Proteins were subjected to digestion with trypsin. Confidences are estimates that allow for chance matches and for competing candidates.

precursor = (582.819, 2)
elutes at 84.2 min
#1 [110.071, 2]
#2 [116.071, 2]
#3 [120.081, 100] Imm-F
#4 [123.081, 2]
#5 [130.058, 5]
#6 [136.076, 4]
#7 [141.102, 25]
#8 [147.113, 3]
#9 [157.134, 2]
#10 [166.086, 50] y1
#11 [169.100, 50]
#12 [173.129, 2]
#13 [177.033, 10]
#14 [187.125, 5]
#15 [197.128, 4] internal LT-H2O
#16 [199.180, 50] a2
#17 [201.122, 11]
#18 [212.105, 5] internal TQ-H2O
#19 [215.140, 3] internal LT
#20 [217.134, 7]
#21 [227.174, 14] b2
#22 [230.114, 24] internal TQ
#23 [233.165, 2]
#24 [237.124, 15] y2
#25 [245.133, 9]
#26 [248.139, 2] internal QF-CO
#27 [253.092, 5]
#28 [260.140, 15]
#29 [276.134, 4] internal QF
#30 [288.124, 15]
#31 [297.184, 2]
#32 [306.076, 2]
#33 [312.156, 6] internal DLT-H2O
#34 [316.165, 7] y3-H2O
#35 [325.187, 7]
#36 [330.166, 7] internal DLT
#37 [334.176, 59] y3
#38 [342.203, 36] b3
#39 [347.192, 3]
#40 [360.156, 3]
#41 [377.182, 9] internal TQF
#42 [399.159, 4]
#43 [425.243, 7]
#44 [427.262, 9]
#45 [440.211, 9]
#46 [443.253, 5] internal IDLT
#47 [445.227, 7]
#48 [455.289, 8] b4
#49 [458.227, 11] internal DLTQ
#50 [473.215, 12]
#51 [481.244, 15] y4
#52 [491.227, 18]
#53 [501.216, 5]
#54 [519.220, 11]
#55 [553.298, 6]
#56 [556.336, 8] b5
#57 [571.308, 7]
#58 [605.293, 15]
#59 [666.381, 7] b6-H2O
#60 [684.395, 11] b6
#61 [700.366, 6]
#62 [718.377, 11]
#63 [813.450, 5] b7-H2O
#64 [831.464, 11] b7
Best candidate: LIDLTQFPAF - low or LIDITQFPAF - low
These differ only by I and L, which have the same mass.